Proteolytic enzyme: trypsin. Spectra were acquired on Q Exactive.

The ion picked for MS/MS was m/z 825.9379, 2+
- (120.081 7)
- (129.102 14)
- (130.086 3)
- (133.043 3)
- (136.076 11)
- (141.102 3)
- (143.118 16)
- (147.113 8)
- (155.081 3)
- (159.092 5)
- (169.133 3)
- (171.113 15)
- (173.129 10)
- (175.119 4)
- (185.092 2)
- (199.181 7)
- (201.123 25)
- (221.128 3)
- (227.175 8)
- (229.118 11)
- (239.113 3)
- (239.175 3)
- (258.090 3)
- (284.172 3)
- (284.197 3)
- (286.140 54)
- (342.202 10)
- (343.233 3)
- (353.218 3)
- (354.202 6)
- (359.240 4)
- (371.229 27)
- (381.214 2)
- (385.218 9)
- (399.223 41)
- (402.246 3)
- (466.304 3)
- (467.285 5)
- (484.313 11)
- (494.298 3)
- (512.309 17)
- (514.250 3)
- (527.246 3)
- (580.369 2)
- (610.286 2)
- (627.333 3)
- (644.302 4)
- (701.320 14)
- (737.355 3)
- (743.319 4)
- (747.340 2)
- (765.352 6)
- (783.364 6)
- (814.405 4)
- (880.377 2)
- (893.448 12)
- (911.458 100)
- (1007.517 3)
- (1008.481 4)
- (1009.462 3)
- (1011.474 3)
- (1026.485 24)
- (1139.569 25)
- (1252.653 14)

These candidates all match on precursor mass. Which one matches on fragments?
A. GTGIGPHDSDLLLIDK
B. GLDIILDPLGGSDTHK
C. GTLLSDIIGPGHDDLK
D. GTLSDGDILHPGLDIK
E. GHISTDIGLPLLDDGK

B = GLDIILDPLGGSDTHK.

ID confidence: confident, 99%
Ions assigned: 911.458 is y9; 286.140 is b3; 399.223 is b4; 371.229 is a4; 201.123 is internal LD-CO; 1139.569 is y11; 1026.485 is y10; 512.309 is b5; 143.118 is a2; 171.113 is b2; 129.102 is y1-H2O; 1252.653 is y12; 701.320 is y7; 893.448 is y9-H2O; 229.118 is internal LD; 484.313 is a5; 342.202 is internal LDI; 385.218 is y3; 227.175 is internal II; 147.113 is y1; 199.181 is internal II-CO; 644.302 is y6; 1008.481 is y10-H2O; 814.405 is y8; 284.172 is y2; 239.113 is internal TH; 130.086 is y1-NH3; 1009.462 is y10-NH3; 527.246 is internal PLGGSD; 494.298 is b5-H2O; 381.214 is b4-H2O